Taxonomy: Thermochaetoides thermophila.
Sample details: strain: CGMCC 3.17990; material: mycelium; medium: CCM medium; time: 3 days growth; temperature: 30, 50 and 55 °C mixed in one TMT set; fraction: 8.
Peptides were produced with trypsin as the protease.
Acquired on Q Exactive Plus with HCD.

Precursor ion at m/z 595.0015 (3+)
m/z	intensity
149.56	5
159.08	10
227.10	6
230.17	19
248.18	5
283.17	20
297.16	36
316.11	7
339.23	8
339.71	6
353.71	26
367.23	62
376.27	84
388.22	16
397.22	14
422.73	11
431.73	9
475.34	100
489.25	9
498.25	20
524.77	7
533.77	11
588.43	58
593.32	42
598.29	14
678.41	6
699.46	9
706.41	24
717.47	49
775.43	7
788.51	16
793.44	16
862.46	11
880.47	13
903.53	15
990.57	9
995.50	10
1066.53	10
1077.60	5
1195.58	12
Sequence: [TMT6plex]-HPELSSN[Deamidated]AELVK[TMT6plex]
Estimated confidence: 99%
PTMs: a TMT 6/10/11-plex tag on the N-terminus, deamidation on N7 and a TMT 6/10/11-plex tag on K12
Theoretical neutral mass: 1781.9929 Da
Precursor error: -5.7 ppm
Share of listed intensity explained: 93%
Species: Chaetomium thermophilum
Measured neutral mass: 1781.983 Da
Explained peaks: 376.27 -> y1 +K[TMT6plex]; 475.34 -> y2 +V; 588.43 -> y3 +L; 717.47 -> y4 +E; 788.51 -> y5 +A; 903.53 -> y6 +N[Deamidated]; 990.57 -> y7 +S; 1077.60 -> y8 +S; 367.23 -> b1 +[TMT6plex]-H; 593.32 -> b3 +PE; 297.16 -> b3^2+; 706.41 -> b4 +L; 353.71 -> b4^2+; 793.44 -> b5 +S; 397.22 -> b5^2+; 880.47 -> b6 +S; 995.50 -> b7 +N[Deamidated]; 498.25 -> b7^2+; 1066.53 -> b8 +A; 533.77 -> b8^2+; 1195.58 -> b9 +E; 598.29 -> b9^2+; 699.46 -> y4-H2O; 775.43 -> b5-H2O; 388.22 -> b5-H2O^2+; 862.46 -> b6-H2O; 431.73 -> b6-H2O^2+; 489.25 -> b7-H2O^2+; 524.77 -> b8-H2O^2+; 339.23 -> a1; 678.41 -> a4; 227.10 -> internal PE; 316.11 -> internal N[Deamidated]AE; 230.17 -> tag ion